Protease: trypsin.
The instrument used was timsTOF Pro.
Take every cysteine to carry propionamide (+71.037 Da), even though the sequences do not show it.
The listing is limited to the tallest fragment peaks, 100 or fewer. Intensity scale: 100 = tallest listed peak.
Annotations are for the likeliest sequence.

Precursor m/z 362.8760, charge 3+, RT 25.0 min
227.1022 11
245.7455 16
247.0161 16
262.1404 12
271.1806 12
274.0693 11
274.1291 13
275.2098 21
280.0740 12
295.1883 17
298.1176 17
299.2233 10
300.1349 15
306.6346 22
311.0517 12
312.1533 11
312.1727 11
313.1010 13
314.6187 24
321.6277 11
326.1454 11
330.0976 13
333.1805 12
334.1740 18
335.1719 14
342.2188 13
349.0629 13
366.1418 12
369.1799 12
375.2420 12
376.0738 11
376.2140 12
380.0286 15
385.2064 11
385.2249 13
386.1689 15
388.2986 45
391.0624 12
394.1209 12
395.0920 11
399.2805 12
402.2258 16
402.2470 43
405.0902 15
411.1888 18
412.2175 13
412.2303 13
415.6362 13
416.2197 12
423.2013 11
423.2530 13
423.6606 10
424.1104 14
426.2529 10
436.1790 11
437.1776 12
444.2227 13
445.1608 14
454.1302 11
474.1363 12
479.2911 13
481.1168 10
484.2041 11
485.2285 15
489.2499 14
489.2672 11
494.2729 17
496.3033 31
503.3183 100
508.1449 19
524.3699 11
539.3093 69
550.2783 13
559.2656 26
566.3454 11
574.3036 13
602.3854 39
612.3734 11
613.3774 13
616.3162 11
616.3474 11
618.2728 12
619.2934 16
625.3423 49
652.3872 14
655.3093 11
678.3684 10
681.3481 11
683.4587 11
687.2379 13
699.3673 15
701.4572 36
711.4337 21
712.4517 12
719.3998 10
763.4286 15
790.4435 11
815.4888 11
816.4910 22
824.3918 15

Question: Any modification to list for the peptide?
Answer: None.

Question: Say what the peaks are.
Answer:
y2 +KK 275.2098
y3 +L 388.2986
y4 +D 503.3183
y5 +V 602.3854
y6 +V 701.4572
y7 +N 815.4888
b4 386.1689
b5 +V 485.2285
y6-H2O 683.4587

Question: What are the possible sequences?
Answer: GDVNVVDLKK
Confidence: 99%

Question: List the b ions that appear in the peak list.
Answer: b4 and b5.